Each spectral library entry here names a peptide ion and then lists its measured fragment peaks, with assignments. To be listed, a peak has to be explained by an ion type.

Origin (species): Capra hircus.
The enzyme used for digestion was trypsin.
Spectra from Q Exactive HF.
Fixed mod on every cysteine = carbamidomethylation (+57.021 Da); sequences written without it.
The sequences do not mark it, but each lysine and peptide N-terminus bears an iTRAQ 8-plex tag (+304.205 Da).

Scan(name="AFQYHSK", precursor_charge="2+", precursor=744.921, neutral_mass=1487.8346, mz_values=[110.071,301.129,305.209,348.251,376.246,451.312,495.320,523.314,538.341,623.379,651.370,675.402,786.437,814.435,838.468,951.494], intensity_values=[675,127,256,117,999,459,276,648,470,165,817,446,338,418,161,140], label=["imm(H)","internal YH","intact tag","a_1","b_1","y_1","a_2","b_2","y_2","a_3","b_3","y_3","a_4","b_4","y_4","b_5"])
Confidence in the match: confident

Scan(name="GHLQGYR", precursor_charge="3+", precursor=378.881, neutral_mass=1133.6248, mz_values=[101.071,110.071,112.088,136.076,158.093,175.119,250.149,321.155,362.231,395.207,471.291,499.289,505.254,506.238,523.261,636.344], intensity_values=[32,999,49,157,95,178,118,45,582,97,108,98,41,99,175,133], label=["imm(Q)","imm(H)","imm(R-17)","imm(Y)","y_1-17","y_1","b_2^2","y_2-17","b_1","y_3","a_2","b_2","y_4-18","y_4-17","y_4","y_5"])
Confidence in the match: fairly confident